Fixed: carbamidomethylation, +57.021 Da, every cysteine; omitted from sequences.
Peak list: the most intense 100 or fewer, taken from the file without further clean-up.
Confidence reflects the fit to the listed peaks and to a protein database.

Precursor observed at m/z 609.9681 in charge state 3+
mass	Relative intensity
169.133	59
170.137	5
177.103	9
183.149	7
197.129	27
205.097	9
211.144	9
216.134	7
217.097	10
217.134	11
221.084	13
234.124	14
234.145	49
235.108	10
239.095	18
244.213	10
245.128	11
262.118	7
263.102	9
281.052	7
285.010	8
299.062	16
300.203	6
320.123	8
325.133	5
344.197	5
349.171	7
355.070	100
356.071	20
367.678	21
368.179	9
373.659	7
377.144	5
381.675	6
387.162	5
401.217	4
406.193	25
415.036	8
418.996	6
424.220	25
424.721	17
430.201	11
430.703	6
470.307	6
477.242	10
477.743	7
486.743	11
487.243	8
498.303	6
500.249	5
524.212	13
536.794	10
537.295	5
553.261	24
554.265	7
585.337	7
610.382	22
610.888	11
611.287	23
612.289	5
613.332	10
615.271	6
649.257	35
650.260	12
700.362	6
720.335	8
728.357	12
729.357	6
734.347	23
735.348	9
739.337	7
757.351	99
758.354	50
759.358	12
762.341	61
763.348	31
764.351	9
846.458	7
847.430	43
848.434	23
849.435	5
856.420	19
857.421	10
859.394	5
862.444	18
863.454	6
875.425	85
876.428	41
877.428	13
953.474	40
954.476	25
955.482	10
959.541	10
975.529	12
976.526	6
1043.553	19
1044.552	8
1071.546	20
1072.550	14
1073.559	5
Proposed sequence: FDDDRLIPVFGFGDSK
Certainty: 99%
Modified residues: none; Formula: C84H122N20O26; Mass error: -0.8 ppm; Share of listed intensity explained: 66%; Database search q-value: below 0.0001; Residues whose order the peaks leave open: F1-D2, D3-R5, F10-G11, S15-K16
Fragment assignments:
| m/z | ion |
|---|---|
| 169.13 | PV-28 internal |
| 170.14 | PV-28 internal isotope |
| 177.10 | FG-28 internal |
| 183.15 | IP-28 internal |
| 197.13 | PV internal |
| 205.10 | FG internal |
| 211.14 | IP internal |
| 216.13 | y2-18 |
| 234.15 | y2 |
| 235.11 | a2 |
| 262.12 | GFG internal |
| 263.10 | b2 |
| 320.12 | FGD internal |
| 325.13 | b5^2+ |
| 344.20 | PVF internal |
| 349.17 | y3 |
| 377.14 | GFGD internal |
| 381.68 | b6^2+ |
| 387.16 | DDR internal |
| 401.22 | PVFG internal |
| 406.19 | y4 |
| 477.24 | y9^2+ |
| 477.74 | y9^2+ isotope |
| 486.74 | b8^2+ |
| 487.24 | b8^2+ isotope |
| 498.30 | DRLI internal |
| 500.25 | DDRL internal |
| 553.26 | y5 |
| 554.27 | y5 isotope |
| 649.26 | b5 |
| 650.26 | b5 isotope |
| 734.35 | a6 |
| 735.35 | a6 isotope |
| 739.34 | y7-18 |
| 757.35 | y7 |
| 758.35 | y7 isotope |
| 759.36 | y7 2nd isotope |
| 762.34 | b6 |
| 763.35 | b6 isotope |
| 764.35 | b6 2nd isotope |
| 847.43 | a7 |
| 848.43 | a7 isotope |
| 849.44 | a7 2nd isotope |
| 856.42 | y8 |
| 857.42 | y8 isotope |
| 875.43 | b7 |
| 876.43 | b7 isotope |
| 877.43 | b7 2nd isotope |
| 953.47 | y9 |
| 954.48 | y9 isotope |
| 955.48 | y9 2nd isotope |
| 1043.55 | a9 |
| 1044.55 | a9 isotope |
| 1071.55 | b9 |
| 1072.55 | b9 isotope |
| 1073.56 | b9 2nd isotope |

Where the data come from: Sample organism: Entamoeba histolytica HM-1:IMSS. Sample conditions: strain: HM-1:IMSS; material: trophozoites; genotype: HA-EhRacM overexpression; treatment: DSP crosslinking; medium: BIS medium; extract: anti-HA co-immunoprecipitation eluate. The peptides come from proteins digested with trypsin. Instrument | Orbitrap Fusion Lumos.